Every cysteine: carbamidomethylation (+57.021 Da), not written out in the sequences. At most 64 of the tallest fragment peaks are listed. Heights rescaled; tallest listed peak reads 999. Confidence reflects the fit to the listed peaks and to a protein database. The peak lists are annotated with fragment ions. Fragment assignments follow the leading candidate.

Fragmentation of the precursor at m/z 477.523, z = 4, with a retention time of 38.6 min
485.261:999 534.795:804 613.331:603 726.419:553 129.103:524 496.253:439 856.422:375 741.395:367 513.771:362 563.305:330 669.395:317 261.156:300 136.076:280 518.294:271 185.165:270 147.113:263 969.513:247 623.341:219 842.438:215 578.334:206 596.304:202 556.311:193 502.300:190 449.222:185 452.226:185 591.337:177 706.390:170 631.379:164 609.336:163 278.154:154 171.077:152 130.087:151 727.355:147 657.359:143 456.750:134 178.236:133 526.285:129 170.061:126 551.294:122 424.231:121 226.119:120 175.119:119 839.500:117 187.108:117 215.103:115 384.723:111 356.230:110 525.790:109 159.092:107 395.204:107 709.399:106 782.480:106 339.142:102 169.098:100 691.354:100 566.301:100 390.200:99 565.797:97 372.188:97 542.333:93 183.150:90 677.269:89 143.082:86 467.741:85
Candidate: unknown
Neutral mass: 1906.063 Da

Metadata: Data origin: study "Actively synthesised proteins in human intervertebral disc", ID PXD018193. Taxonomy: Homo sapiens. The study examines newly synthesised proteins in human intervertebral disc tissue to compare young (scoliosis surgery) and aged degenerated discs. Nucleus pulposus and annulus fibrosus explants were cultured ex vivo with heavy arginine and lysine so that only newly made proteins carry the label. The sample: material: nucleus pulposus; clinical group: adolescent idiopathic scoliosis (young, non-degenerated); treatment: ex vivo explant culture with heavy arginine and lysine in hypoxia (1% oxygen); time: 7 days; medium: arginine- and lysine-free alpha-MEM with 10% dialysed FBS, Arg6 and Lys4. Proteins were cut into peptides with trypsin. Instrument = Orbitrap Fusion Lumos; fragmentation = HCD.